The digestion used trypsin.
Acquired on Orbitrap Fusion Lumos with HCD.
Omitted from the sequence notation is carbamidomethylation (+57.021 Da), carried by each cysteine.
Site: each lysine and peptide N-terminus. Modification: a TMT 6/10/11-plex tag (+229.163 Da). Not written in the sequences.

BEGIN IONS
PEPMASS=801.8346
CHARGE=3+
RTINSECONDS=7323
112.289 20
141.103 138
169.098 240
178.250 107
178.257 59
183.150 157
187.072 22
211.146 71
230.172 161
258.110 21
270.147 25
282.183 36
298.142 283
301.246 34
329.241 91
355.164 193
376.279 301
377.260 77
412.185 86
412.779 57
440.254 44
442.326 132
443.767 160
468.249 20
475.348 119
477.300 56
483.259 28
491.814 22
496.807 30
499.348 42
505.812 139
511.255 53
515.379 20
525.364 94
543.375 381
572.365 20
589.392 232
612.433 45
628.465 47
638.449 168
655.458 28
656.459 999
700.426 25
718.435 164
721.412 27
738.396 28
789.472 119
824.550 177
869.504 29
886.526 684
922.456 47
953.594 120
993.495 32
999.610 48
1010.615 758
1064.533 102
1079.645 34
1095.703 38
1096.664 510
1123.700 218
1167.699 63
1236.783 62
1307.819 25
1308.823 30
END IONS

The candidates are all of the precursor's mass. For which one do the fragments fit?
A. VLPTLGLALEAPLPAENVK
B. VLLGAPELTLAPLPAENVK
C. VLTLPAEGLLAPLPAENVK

Option C.

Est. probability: 0.99
Peaks accounted for:
- 656.459: b4
- 1010.615: b8
- 886.526: y6
- 1096.664: y8
- 543.375: b3
- 376.279: y1
- 298.142: int. PAE
- 169.098: int. PA
- 589.392: y3
- 1123.700: b9
- 355.164: int. PAEG
- 824.550: b6
- 638.449: b4-H2O
- 718.435: y4
- 230.172: cleaved tag
- 443.767: y6^2
- 183.150: int. LP-CO
- 141.103: int. PA-CO
- 442.326: b2
- 953.594: b7
- 475.348: y2
- 789.472: y5
- 525.364: b3-H2O
- 329.241: b1
- 412.185: int. PAEN
- 211.146: int. LP
- 1167.699: y9
- 1236.783: b10
- 511.255: int. PAENV
- 999.610: y7
- 628.465: a4
- 1095.703: a9
- 282.183: int. LPA
- 301.246: a1
- 1079.645: y8-NH3
- 1308.823: b11 M+1
- 869.504: y6-NH3
- 1307.819: b11
- 700.426: y4-H2O
- 187.072: int. EG
- 258.110: int. AEG
- 515.379: a3
- 468.249: int. PAEGL
- 572.365: y3-NH3